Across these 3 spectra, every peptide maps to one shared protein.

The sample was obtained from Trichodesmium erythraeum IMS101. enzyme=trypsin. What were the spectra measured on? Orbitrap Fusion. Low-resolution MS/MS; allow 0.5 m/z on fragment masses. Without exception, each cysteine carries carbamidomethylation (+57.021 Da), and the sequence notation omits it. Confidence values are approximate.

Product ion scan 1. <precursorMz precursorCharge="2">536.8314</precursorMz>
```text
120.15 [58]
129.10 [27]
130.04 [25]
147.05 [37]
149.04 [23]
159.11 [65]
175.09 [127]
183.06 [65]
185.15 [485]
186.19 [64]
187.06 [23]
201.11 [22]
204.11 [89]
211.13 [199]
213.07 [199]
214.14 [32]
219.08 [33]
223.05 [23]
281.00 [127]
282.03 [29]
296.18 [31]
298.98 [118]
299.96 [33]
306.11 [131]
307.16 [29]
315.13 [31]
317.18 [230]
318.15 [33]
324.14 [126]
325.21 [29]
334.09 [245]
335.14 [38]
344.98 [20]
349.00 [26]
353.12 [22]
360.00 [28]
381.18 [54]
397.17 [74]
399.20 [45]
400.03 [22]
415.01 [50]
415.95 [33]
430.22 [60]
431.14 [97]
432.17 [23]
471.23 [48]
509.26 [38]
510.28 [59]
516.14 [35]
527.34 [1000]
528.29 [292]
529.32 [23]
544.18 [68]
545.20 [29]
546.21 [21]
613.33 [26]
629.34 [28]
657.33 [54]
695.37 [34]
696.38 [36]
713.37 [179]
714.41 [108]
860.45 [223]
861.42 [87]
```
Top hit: LVFWPLIGK (prob. 99%)
Ions assigned: y5 at 527.34 | a2 at 185.15 | y3 at 317.18 | y7 at 860.45 | b2 at 213.07 | y6 at 713.37 | y6 iso1 at 714.41 | y2 at 204.11 | y7 iso1 at 861.42 | imm. W at 159.11 | y4 at 430.22 | y5-NH3 at 510.28 | imm. F at 120.15 | y5-H2O at 509.26 | y1 at 147.05 | y6-NH3 at 696.38 | y6-H2O at 695.37 | y1-H2O at 129.10

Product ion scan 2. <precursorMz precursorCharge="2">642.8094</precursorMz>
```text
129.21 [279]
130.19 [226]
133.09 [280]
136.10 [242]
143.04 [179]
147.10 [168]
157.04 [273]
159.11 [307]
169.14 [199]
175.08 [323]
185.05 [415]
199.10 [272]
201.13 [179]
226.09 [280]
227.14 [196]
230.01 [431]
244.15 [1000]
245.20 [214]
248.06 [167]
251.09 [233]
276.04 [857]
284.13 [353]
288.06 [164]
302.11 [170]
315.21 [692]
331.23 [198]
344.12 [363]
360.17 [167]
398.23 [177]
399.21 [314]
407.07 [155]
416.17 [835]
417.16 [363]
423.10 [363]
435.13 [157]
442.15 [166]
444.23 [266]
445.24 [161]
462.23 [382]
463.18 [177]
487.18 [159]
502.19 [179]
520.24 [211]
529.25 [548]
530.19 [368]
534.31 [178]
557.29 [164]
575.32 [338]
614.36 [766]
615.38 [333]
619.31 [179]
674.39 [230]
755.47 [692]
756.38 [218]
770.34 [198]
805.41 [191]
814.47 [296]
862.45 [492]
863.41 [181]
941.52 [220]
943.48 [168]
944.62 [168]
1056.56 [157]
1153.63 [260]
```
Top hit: CDFGMVLFAPK (prob. 99%)
Ions assigned: y2 at 244.15 | b2 at 276.04 | y3 at 315.21 | y8 at 862.45 | y4 at 462.23 | b3 at 423.10 | y5 at 575.32 | a1 at 133.09 | y2-H2O at 226.09 | y4-H2O at 444.23 | y6 at 674.39 | y7 at 805.41 | y8 iso1 at 863.41 | y1 at 147.10 | a2 at 248.06 | y5-H2O at 557.29 | y5(2+) at 288.06

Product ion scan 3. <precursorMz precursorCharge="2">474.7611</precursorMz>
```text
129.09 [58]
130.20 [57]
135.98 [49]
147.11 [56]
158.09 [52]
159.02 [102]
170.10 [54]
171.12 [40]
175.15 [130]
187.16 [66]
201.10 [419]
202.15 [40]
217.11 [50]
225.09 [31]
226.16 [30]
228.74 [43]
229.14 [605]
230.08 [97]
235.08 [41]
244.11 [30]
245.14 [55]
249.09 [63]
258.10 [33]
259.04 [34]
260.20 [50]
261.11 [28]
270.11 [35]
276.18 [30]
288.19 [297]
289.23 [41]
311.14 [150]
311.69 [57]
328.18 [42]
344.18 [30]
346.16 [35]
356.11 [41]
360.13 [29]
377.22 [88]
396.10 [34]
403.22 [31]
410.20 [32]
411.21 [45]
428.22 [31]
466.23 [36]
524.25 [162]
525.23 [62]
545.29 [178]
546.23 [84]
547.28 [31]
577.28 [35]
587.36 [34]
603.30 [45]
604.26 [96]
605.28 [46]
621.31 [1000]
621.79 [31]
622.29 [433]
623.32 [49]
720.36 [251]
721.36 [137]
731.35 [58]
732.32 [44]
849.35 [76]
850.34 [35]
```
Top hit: VEVPFTTR (prob. 99%)
Ions assigned: y5 at 621.31 | b2 at 229.14 | a2 at 201.10 | y6 at 720.36 | y4 at 524.25 | y5(2+) or b3-NH3 at 311.14 | y6 iso1 at 721.36 | y1 at 175.15 | y5-NH3 at 604.26 | y3 at 377.22 | y7 at 849.35 | y4 iso1 at 525.23 | y1-NH3 at 158.09 | y5-NH3 iso1 at 605.28 | y5-H2O at 603.30 | b3 at 328.18 | y7 iso1 at 850.34 | y2-H2O at 258.10 | y2 at 276.18 | y3-NH3 at 360.13

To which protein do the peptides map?
Uncharacterized protein (Tery_0545, Q118S9).

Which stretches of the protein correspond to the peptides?
LVFWPLIGK (53-61), VEVPFTTR (66-73), CDFGMVLFAPK (141-151).

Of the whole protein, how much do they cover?
That is 28 of 177 residues, so 16%.